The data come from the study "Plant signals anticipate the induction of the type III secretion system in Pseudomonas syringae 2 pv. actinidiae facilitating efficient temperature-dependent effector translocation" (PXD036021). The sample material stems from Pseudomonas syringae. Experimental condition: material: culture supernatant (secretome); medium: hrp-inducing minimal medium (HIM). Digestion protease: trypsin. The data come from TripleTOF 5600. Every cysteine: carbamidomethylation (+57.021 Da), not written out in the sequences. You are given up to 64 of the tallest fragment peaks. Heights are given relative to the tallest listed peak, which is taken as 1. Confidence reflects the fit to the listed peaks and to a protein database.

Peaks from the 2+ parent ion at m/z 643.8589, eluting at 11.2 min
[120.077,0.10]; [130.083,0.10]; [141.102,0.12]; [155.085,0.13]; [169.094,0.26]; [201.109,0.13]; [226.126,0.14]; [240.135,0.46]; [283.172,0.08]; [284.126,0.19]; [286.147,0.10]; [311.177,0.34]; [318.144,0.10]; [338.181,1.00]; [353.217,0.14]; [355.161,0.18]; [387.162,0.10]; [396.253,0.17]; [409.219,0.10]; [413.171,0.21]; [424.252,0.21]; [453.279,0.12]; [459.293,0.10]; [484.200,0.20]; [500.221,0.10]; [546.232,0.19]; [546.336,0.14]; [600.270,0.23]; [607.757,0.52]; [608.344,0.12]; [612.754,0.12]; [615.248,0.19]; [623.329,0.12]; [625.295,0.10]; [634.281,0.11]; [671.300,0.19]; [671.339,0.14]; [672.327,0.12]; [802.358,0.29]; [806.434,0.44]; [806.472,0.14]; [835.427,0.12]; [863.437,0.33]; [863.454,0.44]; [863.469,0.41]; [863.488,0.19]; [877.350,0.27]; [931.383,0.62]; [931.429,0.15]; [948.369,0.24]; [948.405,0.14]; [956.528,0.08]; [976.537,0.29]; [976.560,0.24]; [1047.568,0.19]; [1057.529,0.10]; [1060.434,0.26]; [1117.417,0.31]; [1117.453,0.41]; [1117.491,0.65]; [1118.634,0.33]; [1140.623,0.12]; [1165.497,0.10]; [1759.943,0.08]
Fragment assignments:
459.293 y4
806.434 y7
863.469 y8
976.537 y9
1047.568 y10
1118.634 y11
608.344 y12^2
240.135 b3
311.177 b4
424.252 b5
1140.623 b12
141.102 a2
318.144 int GPY
353.217 int PAAI
Matches:
1. APAAIGPYSQAIK (confidence 80%)
2. APAALGPYSQAIK (confidence 15%)
Mass alone cannot separate the I and L versions.
Measured neutral mass: 1285.703 Da